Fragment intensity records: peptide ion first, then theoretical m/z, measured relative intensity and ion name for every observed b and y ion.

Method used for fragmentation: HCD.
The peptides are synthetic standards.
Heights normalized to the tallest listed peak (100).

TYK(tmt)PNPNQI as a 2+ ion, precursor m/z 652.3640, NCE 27
260.16	7% y2
465.77	5% b6^2
471.26	34% y4
520.31	13% y7^2
522.79	9% b7^2
586.82	61% b8^2
622.38	100% b3
682.35	43% y6
833.47	41% b5
1044.57	12% b7

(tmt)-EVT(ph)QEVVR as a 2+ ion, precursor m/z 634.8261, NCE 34
175.12	100% y1
274.19	20% y2
359.21	45% b1
373.26	45% y3
458.28	23% b2
502.30	11% y4
630.36	45% y5
896.40	10% b5
995.46	8% b6
1094.53	4% b7

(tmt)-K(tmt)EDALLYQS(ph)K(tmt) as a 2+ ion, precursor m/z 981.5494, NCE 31
376.28	55% y1
508.31	10% b5^2
543.27	5% y2
564.86	11% b6^2
587.43	32% b1
646.39	6% b7^2
710.42	3% b8^2
716.47	19% b2
831.50	100% b3
834.40	3% y4
902.53	27% b4
1015.62	49% b5
1128.70	45% b6
1131.60	5% y7
1291.77	23% b7
1419.82	14% b8

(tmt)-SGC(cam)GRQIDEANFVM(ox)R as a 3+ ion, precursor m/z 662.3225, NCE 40
175.12	46% y1
317.20	7% b1
374.19	20% b5^2
421.22	2% y3
438.22	8% b6^2
494.76	6% b7^2
534.25	18% b3
552.28	76% b8^2
591.28	13% b4
616.80	30% b9^2
652.32	26% b10^2
682.33	1% y5
709.34	100% b11^2
747.38	7% b5
753.37	2% y6
782.87	27% b12^2
832.41	8% b13^2
882.41	35% y7
988.52	1% b7
997.44	2% y8
1103.55	4% b8
1232.59	3% b9
1303.63	2% b10
1417.67	4% b11
1564.74	1% b12

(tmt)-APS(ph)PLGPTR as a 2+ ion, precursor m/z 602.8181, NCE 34
175.12	22% y1
301.21	88% b1
373.22	10% y3
398.26	4% b2
430.24	25% y4
452.72	2% y8^2
565.26	6% b3
640.38	100% y6
775.40	5% b5
832.42	3% b6
904.43	4% y8

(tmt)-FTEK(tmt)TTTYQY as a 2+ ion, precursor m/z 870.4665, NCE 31
182.08	1% y1
310.14	5% y2
377.24	14% b1
473.20	2% y3
478.29	5% b2
533.32	9% b5^2
583.84	25% b6^2
607.33	11% b3
634.37	56% b7^2
715.90	58% b8^2
779.93	100% b9^2
964.59	7% b4
1065.63	6% b5
1133.60	9% y7
1166.68	7% b6
1262.65	6% y8
1267.73	8% b7
1363.69	16% y9
1430.79	8% b8

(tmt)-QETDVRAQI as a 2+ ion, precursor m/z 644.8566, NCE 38
132.10	1% y1
260.16	2% y2
331.20	1% y3
358.23	13% b1
479.76	13% b6^2
487.27	11% b2
515.28	3% b7^2
579.31	7% b8^2
586.37	98% y5
588.32	100% b3
701.39	2% y6
703.35	84% b4
802.41	10% b5
931.48	5% y8

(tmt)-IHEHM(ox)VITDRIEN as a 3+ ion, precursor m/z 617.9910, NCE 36
133.06	7% y1
240.66	3% b2^2
305.18	6% b3^2
343.25	17% b1
373.71	100% b4^2
447.23	55% b5^2
480.31	30% b2
496.76	16% b6^2
531.29	10% y4
553.30	4% b7^2
609.36	57% b3
622.31	3% y10^2
646.32	6% y5
661.34	1% b9^2
746.41	13% b4
747.36	29% y6
860.45	34% y7
959.52	25% y8
1106.55	3% y9

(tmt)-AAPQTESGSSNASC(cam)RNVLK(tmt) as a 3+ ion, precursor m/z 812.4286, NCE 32
301.21	100% b1
372.24	89% b2
376.28	51% y1
429.79	2% y5^2
469.30	3% b3
489.36	31% y2
509.81	3% y6^2
553.32	2% y7^2
588.43	10% y3
588.84	4% y8^2
597.36	19% b4
645.86	2% y9^2
689.38	3% y10^2
698.40	10% b5
702.47	17% y4
732.89	2% y11^2
761.40	6% y12^2
804.92	15% y13^2
827.45	12% b6
858.57	1% y5
867.41	2% b15^2
869.44	6% y14^2
914.48	6% b7
919.97	12% y15^2
924.43	3% b16^2
971.50	5% b8
973.96	3% b17^2
983.99	6% y16^2
1030.51	4% b18^2
1032.52	38% y17^2
1058.53	4% b9
1068.04	10% y18^2
1105.63	4% y7
1145.56	2% b10
1176.67	4% y8
1259.61	3% b11
1290.71	3% y9
1330.64	2% b12
1377.75	3% y10
1464.78	3% y11
1521.80	4% y12
1608.83	7% y13
1737.88	3% y14
1838.92	4% y15
1966.98	1% y16

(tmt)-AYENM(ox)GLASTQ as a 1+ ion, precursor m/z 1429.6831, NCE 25
301.21	13% b1
464.27	25% b2
576.30	7% y6
593.31	47% b3
707.36	33% b4
837.38	5% y8
854.39	37% b5
911.41	21% b6
1024.50	83% b7
1095.53	100% b8
1129.48	6% y10
1182.57	54% b9
1283.61	49% b10

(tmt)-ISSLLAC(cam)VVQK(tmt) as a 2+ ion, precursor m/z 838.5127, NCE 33
343.25	100% b1
376.28	85% y1
430.29	37% b2
504.33	80% y2
517.32	44% b3
603.40	53% y3
630.40	64% b4
702.47	21% y4
743.49	59% b5
814.52	43% b6
862.50	38% y5
933.54	44% y6
974.55	20% b7
1046.62	25% y7
1073.62	18% b8
1159.71	8% y8
1172.69	17% b9
1246.74	9% y9
1300.75	7% b10
1333.77	24% y10

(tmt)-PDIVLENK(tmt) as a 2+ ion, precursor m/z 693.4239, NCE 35
376.28	22% y1
442.25	100% b2
490.32	29% y2
555.33	36% b3
619.36	22% y3
654.40	36% b4
732.45	27% y4
767.49	16% b5
831.51	17% y5
896.53	12% b6
944.60	15% y6
1010.57	4% b7
1059.62	3% y7

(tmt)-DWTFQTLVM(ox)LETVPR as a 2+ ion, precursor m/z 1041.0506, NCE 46
175.12	22% y1
272.17	34% y2
345.20	100% b1
371.24	14% y3
472.29	21% y4
531.28	29% b2
601.33	2% y5
632.32	36% b3
714.41	7% y6
779.39	20% b4
907.45	16% b5
1008.50	12% b6
1121.58	4% b7
1220.65	2% b8